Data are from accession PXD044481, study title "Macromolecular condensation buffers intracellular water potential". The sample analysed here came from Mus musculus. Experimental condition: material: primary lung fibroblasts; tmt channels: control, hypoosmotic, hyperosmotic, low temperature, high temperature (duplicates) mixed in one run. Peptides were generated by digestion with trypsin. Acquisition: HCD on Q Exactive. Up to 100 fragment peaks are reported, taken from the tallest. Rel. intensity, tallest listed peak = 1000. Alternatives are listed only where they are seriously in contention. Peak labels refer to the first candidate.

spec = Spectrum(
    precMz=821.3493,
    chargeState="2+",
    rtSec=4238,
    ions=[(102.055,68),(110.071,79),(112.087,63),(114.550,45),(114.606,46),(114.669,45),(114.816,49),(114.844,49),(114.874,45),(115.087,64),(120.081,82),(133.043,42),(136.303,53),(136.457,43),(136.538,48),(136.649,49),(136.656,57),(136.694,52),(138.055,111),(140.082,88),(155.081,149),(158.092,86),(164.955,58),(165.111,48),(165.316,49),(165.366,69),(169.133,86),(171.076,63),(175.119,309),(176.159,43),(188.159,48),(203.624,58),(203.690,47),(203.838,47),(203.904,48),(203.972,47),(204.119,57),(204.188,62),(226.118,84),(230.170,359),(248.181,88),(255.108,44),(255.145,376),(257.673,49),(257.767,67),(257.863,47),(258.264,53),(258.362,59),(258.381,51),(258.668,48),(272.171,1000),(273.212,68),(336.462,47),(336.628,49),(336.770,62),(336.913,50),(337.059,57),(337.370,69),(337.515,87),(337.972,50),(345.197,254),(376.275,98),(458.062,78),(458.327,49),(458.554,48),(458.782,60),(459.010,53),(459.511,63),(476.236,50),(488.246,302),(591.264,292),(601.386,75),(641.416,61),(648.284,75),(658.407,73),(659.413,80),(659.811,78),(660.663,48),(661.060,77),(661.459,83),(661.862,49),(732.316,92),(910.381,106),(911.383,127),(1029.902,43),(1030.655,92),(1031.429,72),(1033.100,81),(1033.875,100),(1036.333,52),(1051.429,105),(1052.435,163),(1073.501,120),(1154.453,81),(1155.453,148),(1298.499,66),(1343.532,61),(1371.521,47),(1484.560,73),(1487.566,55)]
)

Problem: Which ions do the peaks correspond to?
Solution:
102.055  E immonium
112.087  R-NH3 immonium
120.081  F immonium
158.092  y1-NH3
175.119  y1
230.170  cleaved tag
255.145  y2-NH3
272.171  y2
345.197  b1
476.236  b2
488.246  y4
591.264  b3
648.284  b4
732.316  y6
910.381  b6
1051.429  y9
1154.453  b8

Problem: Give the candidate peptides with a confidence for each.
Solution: (+229.16)-DMDGFDEDSEPR (prob. 99%)

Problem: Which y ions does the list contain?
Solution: y1, y2, y4, y6 and y9.

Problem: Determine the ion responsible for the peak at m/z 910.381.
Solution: Peak m/z 910.381 -> b6: the first 6 residues (DMDGFD), charge 1+.

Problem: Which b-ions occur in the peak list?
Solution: b1, b2, b3, b4, b6 and b8.